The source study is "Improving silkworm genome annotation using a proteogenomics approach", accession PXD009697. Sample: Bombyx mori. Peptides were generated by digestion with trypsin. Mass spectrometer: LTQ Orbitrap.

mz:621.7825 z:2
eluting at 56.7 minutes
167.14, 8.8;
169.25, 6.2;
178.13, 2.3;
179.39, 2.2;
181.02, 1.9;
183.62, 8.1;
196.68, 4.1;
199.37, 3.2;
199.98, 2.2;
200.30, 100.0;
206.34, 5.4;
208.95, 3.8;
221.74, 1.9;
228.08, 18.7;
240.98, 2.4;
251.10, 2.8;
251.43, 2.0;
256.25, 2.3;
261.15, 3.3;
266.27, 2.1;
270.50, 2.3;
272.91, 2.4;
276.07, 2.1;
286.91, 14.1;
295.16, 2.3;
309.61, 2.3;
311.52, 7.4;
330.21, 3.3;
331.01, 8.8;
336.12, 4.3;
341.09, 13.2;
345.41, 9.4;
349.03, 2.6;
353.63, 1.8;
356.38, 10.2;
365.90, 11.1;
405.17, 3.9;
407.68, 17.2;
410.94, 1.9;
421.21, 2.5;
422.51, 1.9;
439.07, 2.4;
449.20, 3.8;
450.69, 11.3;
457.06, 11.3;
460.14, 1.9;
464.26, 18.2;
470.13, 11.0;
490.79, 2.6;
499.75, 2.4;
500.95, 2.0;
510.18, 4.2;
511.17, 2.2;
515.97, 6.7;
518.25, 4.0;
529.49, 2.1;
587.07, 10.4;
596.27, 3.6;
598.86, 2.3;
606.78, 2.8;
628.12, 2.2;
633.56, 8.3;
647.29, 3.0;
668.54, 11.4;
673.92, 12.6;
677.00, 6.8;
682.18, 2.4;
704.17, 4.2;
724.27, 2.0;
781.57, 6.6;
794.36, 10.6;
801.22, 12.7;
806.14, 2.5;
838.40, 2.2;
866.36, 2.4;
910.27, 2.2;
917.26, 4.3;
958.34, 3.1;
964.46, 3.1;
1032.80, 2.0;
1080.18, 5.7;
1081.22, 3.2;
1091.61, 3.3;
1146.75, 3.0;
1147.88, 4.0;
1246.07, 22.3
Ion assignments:
mz,ion
405.17,y3 +N(+0.98)DR
518.25,y4 +I
647.29,y5 +Q(+0.98)
794.36,y6 +F
964.46,y8 +GL
336.12,b3 +DYG
449.20,b4 +L
596.27,b5 +F
838.40,b7 +Q(+0.98)I
251.10,a2
421.21,a4
Potential peptides:
  DYGLFQ(+0.98)IN(+0.98)DR 55%